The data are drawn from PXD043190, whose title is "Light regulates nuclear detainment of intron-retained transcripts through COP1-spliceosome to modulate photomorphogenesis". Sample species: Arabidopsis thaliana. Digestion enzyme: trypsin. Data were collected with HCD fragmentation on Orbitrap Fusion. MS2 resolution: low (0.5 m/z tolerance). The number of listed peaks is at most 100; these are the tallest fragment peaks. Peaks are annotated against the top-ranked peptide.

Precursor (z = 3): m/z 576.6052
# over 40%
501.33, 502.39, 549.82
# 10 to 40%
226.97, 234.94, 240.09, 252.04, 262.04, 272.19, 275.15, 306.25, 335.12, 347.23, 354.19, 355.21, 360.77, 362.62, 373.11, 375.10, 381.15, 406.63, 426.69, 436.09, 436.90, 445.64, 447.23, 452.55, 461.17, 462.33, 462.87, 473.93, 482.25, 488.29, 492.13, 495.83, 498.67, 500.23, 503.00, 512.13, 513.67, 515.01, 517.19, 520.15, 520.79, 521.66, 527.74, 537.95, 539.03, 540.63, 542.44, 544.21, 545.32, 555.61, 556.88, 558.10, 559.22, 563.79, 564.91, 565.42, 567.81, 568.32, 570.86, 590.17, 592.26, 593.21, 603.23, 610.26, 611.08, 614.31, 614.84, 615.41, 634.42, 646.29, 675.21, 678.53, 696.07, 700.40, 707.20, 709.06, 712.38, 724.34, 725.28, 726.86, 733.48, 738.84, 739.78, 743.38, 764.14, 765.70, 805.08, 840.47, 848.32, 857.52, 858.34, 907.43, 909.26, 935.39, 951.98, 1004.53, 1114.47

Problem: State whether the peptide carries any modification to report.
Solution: Yes, the peptide bears oxidation on M7.

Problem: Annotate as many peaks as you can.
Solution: 252.04 b2; 275.15 y2; 362.62 b6++; 381.15 b3; 436.09 b7++; 482.25 b4; 501.33 y4; 502.39 y4 isotope; 503.00 y8++; 610.26 b5; 614.31 y5; 707.20 b6-NH3; 724.34 b6; 738.84 y12++; 743.38 y6; 857.52 y7; 1004.53 y8; 1114.47 b9

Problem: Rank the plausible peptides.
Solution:
  NHETQNM[Oxidation]NELPEKK: 0.99

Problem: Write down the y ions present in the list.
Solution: y2, y4, y5, y6, y7, y8 and y12.

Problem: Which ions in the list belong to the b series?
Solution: b2, b3, b4, b5, b6, b7 and b9.